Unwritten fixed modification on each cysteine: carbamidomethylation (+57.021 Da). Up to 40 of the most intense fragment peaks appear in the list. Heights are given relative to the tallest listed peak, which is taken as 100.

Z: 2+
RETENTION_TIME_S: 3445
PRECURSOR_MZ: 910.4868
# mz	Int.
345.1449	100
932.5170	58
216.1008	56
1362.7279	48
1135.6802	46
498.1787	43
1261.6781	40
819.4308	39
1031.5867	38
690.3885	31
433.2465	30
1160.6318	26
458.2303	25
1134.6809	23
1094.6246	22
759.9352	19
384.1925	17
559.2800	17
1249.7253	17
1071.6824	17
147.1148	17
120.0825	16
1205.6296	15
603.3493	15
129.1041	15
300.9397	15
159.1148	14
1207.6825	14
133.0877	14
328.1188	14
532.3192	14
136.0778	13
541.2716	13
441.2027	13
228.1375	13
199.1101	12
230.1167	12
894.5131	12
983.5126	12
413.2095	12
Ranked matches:
  TNELTTEVIESAVNATK (probable)
Modifications: none
Monoisotopic mass: 1818.9211 Da
Precursor mass error: +20.8 ppm
Matched intensity: 63%
Bond coverage: 13 of 16
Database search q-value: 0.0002
Source protein: phosphoenolpyruvate--glycerone phosphotransferase (dhaL, A0AAW9K7H3)
Residues: 136-152
Protein's organism: Carnobacterium maltaromaticum
Order taken from the database: T1-N2, N14-T16
Peak annotations: 129.1041 [y1-H2O]; 147.1148 [y1]; 216.1008 [b2]; 328.1188 [b3-NH3]; 345.1449 [b3]; 433.2465 [y4]; 441.2027 [b4-NH3]; 458.2303 [b4]; 532.3192 [y5]; 541.2716 [b5-H2O]; 559.2800 [b5]; 603.3493 [y6]; 690.3885 [y7]; 819.4308 [y8]; 932.5170 [y9]; 983.5126 [b9-H2O]; 1031.5867 [y10]; 1160.6318 [y11]; 1261.6781 [y12]; 1362.7279 [y13]

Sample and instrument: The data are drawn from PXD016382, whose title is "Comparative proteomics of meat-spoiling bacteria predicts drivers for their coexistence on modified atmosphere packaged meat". Sample details: material: bacterial cells; medium: meat simulation medium; time: exponential growth phase. For digestion, trypsin was used. Spectra were acquired by HCD fragmentation; the instrument was Q Exactive HF-X.